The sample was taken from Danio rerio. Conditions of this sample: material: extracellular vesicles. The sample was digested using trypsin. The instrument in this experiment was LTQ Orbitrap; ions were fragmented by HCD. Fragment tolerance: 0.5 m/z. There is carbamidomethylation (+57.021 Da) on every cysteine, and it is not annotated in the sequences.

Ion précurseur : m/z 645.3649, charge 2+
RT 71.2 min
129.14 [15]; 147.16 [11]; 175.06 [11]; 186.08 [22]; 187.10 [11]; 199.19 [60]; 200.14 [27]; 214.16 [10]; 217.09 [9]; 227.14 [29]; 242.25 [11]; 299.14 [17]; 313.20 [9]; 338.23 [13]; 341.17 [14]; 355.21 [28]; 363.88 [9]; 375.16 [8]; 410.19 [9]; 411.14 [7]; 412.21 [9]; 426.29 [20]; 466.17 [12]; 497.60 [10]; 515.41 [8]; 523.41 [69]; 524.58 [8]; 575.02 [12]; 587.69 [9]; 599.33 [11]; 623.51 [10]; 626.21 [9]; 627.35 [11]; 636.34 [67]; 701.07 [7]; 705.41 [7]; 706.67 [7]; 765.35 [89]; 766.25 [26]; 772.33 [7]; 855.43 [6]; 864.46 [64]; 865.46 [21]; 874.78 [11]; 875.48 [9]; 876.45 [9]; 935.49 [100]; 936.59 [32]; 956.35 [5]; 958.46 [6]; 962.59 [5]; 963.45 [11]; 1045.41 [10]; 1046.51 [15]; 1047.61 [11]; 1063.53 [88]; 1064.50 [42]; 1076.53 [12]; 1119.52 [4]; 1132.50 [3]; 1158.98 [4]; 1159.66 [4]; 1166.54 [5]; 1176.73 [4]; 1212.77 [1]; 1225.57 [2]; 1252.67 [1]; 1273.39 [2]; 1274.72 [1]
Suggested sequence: LIQAVEGLQYR
Estimated probability: 99%
Alternatives: -
Calculated mass: 1288.7139 Da | Precursor mass error: +1.0 ppm | Bond coverage: 7 of 10 | Organism: Danio rerio | Precursor neutral mass: 1288.715 Da | Order taken from the database: E6-L8, Q9-Y10
Peak annotations:
- y8, 935.49
- y6, 765.35
- y9, 1063.53
- y9-H2O 2+, 523.41
- y7, 864.46
- a2, 199.19
- y9 13C, 1064.50
- y8 13C, 936.59
- b2, 227.14
- b3, 355.21
- y6 13C, 766.25
- y7 13C, 865.46
- b4, 426.29
- y9-NH3, 1046.51
- b3-NH3 or y2, 338.23
- y3, 466.17
- y1, 175.06
- y9-NH3 13C, 1047.61
- y10, 1176.73
- y10-NH3, 1159.66